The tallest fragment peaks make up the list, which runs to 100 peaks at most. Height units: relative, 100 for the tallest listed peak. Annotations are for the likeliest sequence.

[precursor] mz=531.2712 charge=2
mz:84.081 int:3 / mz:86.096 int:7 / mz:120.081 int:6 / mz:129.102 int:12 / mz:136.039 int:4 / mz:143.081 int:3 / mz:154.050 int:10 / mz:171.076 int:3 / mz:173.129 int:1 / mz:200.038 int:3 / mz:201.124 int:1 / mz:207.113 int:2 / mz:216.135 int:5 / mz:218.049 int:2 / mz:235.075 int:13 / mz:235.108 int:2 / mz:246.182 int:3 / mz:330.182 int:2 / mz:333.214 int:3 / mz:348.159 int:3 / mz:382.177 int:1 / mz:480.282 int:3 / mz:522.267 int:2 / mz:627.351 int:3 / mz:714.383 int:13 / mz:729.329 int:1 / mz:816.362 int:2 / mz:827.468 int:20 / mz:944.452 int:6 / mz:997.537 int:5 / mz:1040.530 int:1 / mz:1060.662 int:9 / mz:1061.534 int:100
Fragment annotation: 246.182 is y2; 333.214 is y3; 480.282 is y4; 627.351 is y5; 714.383 is y6; 827.468 is y7; 235.075 is b2; 348.159 is b3; 729.329 is b6; 816.362 is b7; 944.452 is b8; 171.076 is b2-CH4SO; 522.267 is p-H2O^2+; 1061.534 is p; 382.177 is internal SFF; 84.081 is imm. K-NH3; 86.096 is imm. L/I; 120.081 is imm. F
Rank 1: SM[+15.9949]ISFFSKV
P(correct): 0.99
Formula: C49H76N10O14S; Precursor error: +1.4 ppm; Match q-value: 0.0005; Protein: Protein maestro (MRO, Q9BYG7); Location: 26-34

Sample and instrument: Source organism: Homo sapiens. Sample details: run type: fraction series; strain: SK-N-MC expressing HLA-A*02:01; material: cells; health: Ewing sarcoma; treatment: untreated; extract: HLA class I peptides (bb7.2 immunoprecipitation); fraction: 9. The samples were not digested with a protease. Spectra were acquired on Orbitrap Fusion.